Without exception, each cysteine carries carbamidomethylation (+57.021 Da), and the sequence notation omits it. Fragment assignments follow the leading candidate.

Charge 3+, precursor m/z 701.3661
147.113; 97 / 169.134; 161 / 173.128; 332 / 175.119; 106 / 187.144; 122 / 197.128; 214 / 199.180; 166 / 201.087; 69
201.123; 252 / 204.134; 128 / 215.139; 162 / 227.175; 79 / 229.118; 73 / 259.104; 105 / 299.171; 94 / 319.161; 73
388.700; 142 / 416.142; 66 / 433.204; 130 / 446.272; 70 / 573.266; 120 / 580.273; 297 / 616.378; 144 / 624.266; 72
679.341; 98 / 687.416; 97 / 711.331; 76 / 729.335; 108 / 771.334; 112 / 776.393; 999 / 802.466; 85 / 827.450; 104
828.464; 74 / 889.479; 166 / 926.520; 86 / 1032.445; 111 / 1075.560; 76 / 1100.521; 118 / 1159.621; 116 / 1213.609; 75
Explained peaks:
147.113  y1 +K
204.134  y2 +G
319.161  y3 +D
433.204  y4 +N
580.273  y5 +F
679.341  y6 +V
776.393  y7 +P
388.700  y7(2+)
889.479  y8 +L
215.139  b2 +IT
729.335  b7
1100.521  b11
1213.609  b12 +I
197.128  b2-H2O
711.331  b7-H2O
187.144  a2
173.128  internal-TV-CO
199.180  internal-IL-CO
201.123  internal-TV
227.175  internal-IL
259.104  internal-SGN
416.142  internal-DGNE
573.266  internal-PVFND
Match: ITVDGNEISGNILPVFNDGK (0.99)
Monoisotopic mass: 2101.0691 Da | Precursor error: +3.5 ppm | Intensity explained: 71% | Backbone bonds with an ion: 11 of 19 | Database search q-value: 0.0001 | Protein: Glycosyltransferase 36 (Cthe_0275, A3DC35) | Residues: 783-802 | Observed mass: 2101.076 Da | Order not fixed by the main ion series: I1-T2, V3-E7, I8-N11
Likely interfering peptide: KIEDIEVVVNGSGAAGIAVTR (3+, m/z 700.06): y1 175.119, y4 446.272, y6 616.378, y7 687.416, b7 827.450, b8 926.520

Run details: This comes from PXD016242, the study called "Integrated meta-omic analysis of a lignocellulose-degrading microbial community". Conditions of this sample: organism: SEM1b microbial consortium (Ruminiclostridium thermocellum, Coprothermobacter proteolyticus, Methanothermobacter thermautotrophicus and others); material: cells from culture; medium: spruce cellulose medium; time: 23 h. Protease used: trypsin. Fragmentation by HCD; spectra measured on Q Exactive.